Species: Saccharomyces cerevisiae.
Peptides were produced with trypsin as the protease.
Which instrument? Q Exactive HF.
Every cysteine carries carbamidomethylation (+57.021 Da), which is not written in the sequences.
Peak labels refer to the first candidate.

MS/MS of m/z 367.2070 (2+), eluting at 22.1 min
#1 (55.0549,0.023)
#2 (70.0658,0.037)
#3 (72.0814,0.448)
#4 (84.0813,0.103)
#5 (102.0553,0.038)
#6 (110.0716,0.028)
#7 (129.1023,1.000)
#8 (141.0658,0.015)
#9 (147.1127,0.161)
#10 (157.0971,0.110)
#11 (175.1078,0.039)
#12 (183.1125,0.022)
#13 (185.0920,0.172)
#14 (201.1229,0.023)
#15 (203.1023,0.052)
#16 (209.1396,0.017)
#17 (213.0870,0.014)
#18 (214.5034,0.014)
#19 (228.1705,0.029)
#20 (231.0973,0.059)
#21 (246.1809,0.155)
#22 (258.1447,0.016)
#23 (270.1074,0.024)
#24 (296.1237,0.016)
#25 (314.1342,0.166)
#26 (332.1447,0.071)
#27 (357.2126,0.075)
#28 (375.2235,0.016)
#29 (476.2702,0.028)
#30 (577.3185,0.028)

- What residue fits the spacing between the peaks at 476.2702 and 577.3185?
  Difference 101.0483, in line with threonine (T) (residue mass 101.0477).

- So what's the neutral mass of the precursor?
  732.399 Da [(m/z − 1.00728) × 2].

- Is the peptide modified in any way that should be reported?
  None.

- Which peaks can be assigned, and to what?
  - 147.1127: y1
- 246.1809: y2
- 375.2235: y3
- 476.2702: y4
- 577.3185: y5
- 157.0971: b2
- 258.1447: b3
- 228.1705: y2-H2O
- 357.2126: y3-H2O
- 129.1023: a2
- 175.1078: int(TT-CO)
- 183.1125: int(VT-H2O)
- 185.0920: int(TT-H2O)
- 201.1229: int(VT)
- 203.1023: int(TT)
- 213.0870: int(TE-H2O)
- 231.0973: int(TE)
- 314.1342: int(TTE-H2O)
- 332.1447: int(TTE)
- 72.0814: V immonium
- 84.0813: K-NH3 immonium
- 102.0553: E immonium

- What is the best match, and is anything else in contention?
  * GVTTEVK | confident

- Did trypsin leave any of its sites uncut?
  Missed cleavages: none.

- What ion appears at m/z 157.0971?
  The m/z 157.0971 peak is b2, meaning the first 2 residues (GV), charge 1+.